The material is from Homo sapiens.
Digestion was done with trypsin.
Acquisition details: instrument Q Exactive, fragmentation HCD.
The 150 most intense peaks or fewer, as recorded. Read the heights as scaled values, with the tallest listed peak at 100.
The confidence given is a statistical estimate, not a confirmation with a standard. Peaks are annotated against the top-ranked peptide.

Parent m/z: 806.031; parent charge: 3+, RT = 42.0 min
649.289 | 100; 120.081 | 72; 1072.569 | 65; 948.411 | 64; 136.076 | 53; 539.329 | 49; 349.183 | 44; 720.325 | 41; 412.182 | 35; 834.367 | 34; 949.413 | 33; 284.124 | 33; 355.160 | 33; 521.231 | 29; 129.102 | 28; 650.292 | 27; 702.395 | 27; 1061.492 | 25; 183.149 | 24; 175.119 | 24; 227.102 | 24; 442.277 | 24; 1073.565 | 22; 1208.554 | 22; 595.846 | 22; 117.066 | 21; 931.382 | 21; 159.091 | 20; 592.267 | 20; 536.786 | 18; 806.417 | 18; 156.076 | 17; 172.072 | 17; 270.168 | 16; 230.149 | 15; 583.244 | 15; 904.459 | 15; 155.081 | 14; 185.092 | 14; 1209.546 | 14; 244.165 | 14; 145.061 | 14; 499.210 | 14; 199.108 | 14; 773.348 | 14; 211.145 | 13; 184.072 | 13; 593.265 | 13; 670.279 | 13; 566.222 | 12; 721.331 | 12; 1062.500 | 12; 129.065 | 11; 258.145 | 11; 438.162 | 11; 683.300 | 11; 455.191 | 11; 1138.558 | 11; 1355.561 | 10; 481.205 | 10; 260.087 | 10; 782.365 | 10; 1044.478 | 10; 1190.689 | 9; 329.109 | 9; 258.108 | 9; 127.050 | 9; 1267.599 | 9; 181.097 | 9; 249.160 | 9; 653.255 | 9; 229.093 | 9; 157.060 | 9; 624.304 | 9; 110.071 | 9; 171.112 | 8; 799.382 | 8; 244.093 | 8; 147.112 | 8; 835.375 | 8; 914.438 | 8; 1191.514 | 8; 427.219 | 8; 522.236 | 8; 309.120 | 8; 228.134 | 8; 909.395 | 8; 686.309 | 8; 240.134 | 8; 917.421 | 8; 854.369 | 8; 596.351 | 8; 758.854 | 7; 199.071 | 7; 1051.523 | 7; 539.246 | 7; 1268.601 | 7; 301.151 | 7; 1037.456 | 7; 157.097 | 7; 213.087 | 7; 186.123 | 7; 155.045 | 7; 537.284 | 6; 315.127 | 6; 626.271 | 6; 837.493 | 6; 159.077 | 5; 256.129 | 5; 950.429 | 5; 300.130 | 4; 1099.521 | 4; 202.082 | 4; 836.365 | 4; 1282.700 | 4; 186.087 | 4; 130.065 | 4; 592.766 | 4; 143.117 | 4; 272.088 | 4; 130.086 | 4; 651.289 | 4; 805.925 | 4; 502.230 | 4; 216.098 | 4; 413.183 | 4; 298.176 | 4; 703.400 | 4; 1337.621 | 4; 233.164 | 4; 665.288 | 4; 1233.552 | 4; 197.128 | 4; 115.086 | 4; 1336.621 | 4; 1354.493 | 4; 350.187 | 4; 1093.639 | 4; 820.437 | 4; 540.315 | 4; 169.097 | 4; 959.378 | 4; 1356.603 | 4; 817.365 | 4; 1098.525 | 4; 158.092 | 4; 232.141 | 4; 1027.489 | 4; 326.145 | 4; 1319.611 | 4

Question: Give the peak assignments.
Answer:
- F immonium, 120.08
- b2-NH3, 155.05
- y1-NH3, 158.09
- b2, 172.07
- y1, 175.12
- internal GAG, 186.09
- internal AGD, 244.09
- internal GDS, 260.09
- internal PGE, 284.12
- internal NNA, 300.13
- b4-NH3, 309.12
- internal GEQ, 315.13
- b4, 326.15
- y3, 349.18
- y3 13C, 350.19
- internal PEQ, 355.16
- internal PGEQ, 412.18
- internal PGEQ 13C, 413.18
- b5-NH3, 438.16
- b5, 455.19
- internal PEQF, 502.23
- y5, 521.23
- y5 13C, 522.24
- internal PSPEQ, 539.25
- b6-NH3, 566.22
- b6, 583.24
- y6, 592.27
- y6 13C, 593.27
- y7, 649.29
- y7 13C, 650.29
- b7-NH3, 653.26
- b7, 670.28
- internal PSPEQF, 686.31
- y8, 720.33
- y8 13C, 721.33
- y15-NH3++, 773.35
- y9, 834.37
- y9 13C, 835.38
- b9, 854.37
- y18++, 917.42
- y10-NH3, 931.38
- y10, 948.41
- y10 13C, 949.41
- y20-NH3++, 1037.46
- y11-NH3, 1044.48
- y11, 1061.49
- y11 13C, 1062.50
- y12, 1208.55
- y13, 1336.62
- y13 13C, 1337.62

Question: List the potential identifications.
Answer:
* GNPGEQSPSPEQFINNAGAGDSSR: high